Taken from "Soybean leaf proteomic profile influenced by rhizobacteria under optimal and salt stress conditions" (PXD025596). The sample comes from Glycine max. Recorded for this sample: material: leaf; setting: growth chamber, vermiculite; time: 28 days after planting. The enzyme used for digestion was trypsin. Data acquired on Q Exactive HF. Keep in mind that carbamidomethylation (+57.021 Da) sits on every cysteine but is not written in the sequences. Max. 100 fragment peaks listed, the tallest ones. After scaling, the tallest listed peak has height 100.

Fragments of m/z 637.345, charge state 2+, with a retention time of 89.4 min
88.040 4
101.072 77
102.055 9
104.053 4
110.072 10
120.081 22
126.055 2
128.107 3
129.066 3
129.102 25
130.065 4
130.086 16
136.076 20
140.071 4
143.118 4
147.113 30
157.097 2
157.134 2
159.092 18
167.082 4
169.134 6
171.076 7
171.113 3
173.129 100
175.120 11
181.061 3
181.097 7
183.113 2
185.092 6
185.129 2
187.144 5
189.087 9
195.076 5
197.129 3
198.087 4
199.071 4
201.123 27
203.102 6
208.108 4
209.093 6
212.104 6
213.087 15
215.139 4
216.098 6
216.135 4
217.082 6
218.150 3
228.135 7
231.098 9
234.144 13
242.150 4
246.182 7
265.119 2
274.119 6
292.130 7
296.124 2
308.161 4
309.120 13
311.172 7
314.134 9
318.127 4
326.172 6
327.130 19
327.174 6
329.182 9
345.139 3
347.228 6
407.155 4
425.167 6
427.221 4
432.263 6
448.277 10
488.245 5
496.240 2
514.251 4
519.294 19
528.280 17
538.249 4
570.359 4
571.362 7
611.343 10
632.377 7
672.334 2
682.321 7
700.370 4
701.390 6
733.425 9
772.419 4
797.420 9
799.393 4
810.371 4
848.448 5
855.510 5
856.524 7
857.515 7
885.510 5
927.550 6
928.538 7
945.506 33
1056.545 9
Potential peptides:
1. TVQPDTLSWVK: high
Modifications: none; Theoretical neutral mass: 1272.6714 Da; Source protein: Prolyl endopeptidase (LOC100812955, A0A0R0GGG0); Protein positions: 200-210; Taxon: Glycine max; Neutral mass: 1272.675 Da; Residues the ladder does not order: T1-V2
Fragment ions: 88.040 imm(D), 101.072 imm(Q), 129.102 y1-H2O, 130.086 y1-NH3, 147.113 y1, 159.092 imm(W), 173.129 a2, 183.113 b2-H2O, 201.123 b2, 246.182 y2, 296.124 int(PDT-H2O), 311.172 b3-H2O, 314.134 int(PDT), 329.182 b3, 427.221 int(PDTL), 432.263 y3, 514.251 int(PDTLS), 519.294 y4, 528.280 y9-H2O^2, 632.377 y5, 733.425 y6, 848.448 y7, 945.506 y8, 1056.545 y9-NH3